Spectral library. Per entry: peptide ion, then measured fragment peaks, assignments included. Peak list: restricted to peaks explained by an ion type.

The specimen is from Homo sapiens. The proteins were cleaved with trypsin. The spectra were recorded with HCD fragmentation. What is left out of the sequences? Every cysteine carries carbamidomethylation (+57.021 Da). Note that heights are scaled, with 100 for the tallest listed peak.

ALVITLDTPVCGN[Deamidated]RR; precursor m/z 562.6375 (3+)
mass=157.133, height=53 <a2>;
mass=175.119, height=23 <y1>;
mass=185.128, height=60 <b2>;
mass=187.144, height=15 <internal IT-CO>;
mass=215.139, height=34 <internal IT>;
mass=284.197, height=31 <b3>;
mass=430.216, height=11 <y7(2+)>;
mass=480.737, height=87 <y8(2+)>;
mass=538.250, height=17 <y9(2+)>;
mass=594.796, height=26 <y10(2+)>;
mass=645.316, height=77 <y11(2+)>;
mass=701.857, height=100 <y12(2+)>;
mass=751.395, height=66 <y13(2+)>
How sure: confident

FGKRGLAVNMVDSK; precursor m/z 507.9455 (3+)
mass=120.081, height=75 <imm(F)>;
mass=129.102, height=62 <y1-H2O>;
mass=130.086, height=18 <y1-NH3>;
mass=143.118, height=15 <internal GL-CO>;
mass=147.113, height=22 <y1>;
mass=171.113, height=11 <internal GL>;
mass=216.134, height=21 <y2-H2O>;
mass=218.096, height=12 <internal NM-CO>;
mass=234.145, height=100 <y2>;
mass=246.090, height=15 <internal NM>;
mass=345.160, height=13 <internal VNM>;
mass=349.172, height=31 <y3>;
mass=365.719, height=10 <b7(2+)>;
mass=448.240, height=22 <y4>;
mass=472.278, height=15 <b9(2+)>;
mass=537.798, height=8 <b10(2+)>;
mass=579.281, height=21 <y5>;
mass=631.404, height=12 <a6>;
mass=659.398, height=15 <b6>;
mass=676.301, height=11 <y6-NH3>;
mass=687.878, height=9 <y13(2+)>;
mass=693.323, height=32 <y6>;
mass=702.442, height=19 <a7>;
mass=730.436, height=36 <b7>;
mass=801.512, height=15 <a8>;
mass=829.505, height=14 <b8>;
mass=943.547, height=11 <b9>
How sure: confident